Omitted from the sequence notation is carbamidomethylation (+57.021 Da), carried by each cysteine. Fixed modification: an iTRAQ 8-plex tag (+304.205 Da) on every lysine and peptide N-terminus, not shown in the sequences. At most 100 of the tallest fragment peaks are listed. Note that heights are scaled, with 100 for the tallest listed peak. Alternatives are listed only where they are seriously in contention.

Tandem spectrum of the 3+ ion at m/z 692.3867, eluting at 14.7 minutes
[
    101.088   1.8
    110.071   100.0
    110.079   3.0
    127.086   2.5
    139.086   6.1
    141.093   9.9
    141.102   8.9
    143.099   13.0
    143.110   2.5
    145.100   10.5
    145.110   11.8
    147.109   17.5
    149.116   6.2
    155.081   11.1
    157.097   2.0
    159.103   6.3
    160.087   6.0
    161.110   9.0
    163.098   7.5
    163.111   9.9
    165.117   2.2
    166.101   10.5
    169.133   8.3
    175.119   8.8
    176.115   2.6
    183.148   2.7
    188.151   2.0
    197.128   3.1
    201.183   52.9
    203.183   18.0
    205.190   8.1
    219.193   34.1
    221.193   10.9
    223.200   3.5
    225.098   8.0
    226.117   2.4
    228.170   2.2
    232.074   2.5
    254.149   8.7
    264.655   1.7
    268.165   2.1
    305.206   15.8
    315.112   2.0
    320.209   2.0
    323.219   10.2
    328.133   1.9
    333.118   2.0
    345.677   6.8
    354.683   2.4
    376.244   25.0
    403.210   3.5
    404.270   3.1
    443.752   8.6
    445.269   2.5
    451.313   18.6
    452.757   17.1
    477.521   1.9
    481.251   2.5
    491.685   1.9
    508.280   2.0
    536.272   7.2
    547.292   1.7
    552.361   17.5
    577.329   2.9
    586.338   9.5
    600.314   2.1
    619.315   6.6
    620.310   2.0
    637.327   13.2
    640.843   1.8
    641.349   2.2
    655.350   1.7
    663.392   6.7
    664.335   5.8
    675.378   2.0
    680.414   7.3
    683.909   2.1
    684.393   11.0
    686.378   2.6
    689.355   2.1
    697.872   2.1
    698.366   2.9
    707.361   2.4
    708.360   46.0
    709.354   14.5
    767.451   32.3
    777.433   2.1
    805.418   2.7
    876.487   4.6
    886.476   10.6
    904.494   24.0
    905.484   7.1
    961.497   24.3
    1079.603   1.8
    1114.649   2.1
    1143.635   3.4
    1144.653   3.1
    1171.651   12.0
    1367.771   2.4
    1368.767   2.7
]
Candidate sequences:
- ACTAPVGPLHSQTK, high
Modifications: only the fixed ones
Formula: C76[13C]14H151N25[15N]2O26S
Precursor error: -3.5 ppm
Protein match: Uncharacterized protein (PCOR1329_LOCUS51710, A0ABN9UUR1)
Residues: 43-56
Peak labels:
mz,ion
110.071,imm H
708.360,b4
767.451,y4
376.244,b1
961.497,b7
904.494,b6
451.313,y1
552.361,y2
452.757,y5^2+
637.327,b3
1171.651,b9
155.081,internal GP
684.393,y10^2+
886.476,b6-18
586.338,y8^2+
254.149,internal PVG
443.752,y5-18^2+
169.133,internal PV-28
225.098,internal HS
680.414,y3
536.272,b2
663.392,y3-17
619.315,b3-18
664.335,internal PLHSQT
876.487,a6
1143.635,a9
197.128,internal PV
698.366,b11^2+
577.329,y8-18^2+
805.418,b5
1368.767,y10 13C
686.378,precursor-18^3+
127.086,internal GP-28
1367.771,y10
689.355,b11-18^2+
268.165,internal APV
1114.649,y7
333.118,internal CTA
157.097,internal VG
315.112,internal CTA-18
508.280,a2
675.378,y10-18^2+

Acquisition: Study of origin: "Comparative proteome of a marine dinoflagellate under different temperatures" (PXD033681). Source species: Prorocentrum donghaiense. Conditions of this sample: material: cells; medium: K medium in filtered seawater (30 psu); itraq mix: 19, 22, 25 and 28 °C, two biological replicates each. The digesting enzyme was trypsin. These are HCD spectra acquired on Q Exactive.